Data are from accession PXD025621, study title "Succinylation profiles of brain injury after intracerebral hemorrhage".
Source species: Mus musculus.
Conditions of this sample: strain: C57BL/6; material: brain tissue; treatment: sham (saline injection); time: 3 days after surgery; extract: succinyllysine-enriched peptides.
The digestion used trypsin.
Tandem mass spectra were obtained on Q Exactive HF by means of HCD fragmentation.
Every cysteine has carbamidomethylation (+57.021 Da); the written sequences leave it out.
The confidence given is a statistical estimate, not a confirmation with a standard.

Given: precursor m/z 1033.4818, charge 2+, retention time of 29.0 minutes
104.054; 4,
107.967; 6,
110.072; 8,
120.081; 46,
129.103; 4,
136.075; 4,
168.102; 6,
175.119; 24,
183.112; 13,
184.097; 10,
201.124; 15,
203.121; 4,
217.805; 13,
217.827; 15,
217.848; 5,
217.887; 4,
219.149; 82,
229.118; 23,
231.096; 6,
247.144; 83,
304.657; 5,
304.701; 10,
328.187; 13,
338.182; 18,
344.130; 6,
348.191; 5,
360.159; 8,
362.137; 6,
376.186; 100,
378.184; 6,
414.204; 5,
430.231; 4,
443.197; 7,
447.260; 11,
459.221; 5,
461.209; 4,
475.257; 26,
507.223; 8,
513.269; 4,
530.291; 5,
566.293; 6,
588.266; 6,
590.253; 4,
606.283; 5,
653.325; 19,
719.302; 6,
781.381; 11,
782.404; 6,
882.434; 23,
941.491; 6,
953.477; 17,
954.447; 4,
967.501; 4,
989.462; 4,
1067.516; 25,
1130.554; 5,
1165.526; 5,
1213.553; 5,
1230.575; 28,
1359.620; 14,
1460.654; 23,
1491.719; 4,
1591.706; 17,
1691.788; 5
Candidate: FVEVMTEYNATQSK[Succinyl]YR [99%]
Monoisotopic mass: 2064.9463 Da | Precursor mass error: +1.3 ppm | Explained intensity: 76% | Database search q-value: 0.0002 | Protein match: Syntaxin-1B (Stx1b, P61264) | Position in protein: 126-141
Assignments: 175.119 y1 +R | 338.182 y2 +Y | 566.293 y3 +K[Succinyl] | 653.325 y4 +S | 781.381 y5 +Q | 882.434 y6 +T | 953.477 y7 +A | 1067.516 y8 +N | 1230.575 y9 +Y | 1359.620 y10 +E | 1460.654 y11 +T | 1591.706 y12 +M | 247.144 b2 +FV | 376.186 b3 +E | 475.257 b4 +V | 1213.553 y9-NH3 | 219.149 a2 | 348.191 a3 | 447.260 a4 | 201.124 int. VE-CO | 229.118 int. VE | 231.096 int. TE | 328.187 int. VEV | 344.130 int. MTE-H2O | 360.159 int. EVM | 362.137 int. MTE | 461.209 int. EVMT | 104.054 imm M | 120.081 imm F | 136.075 imm Y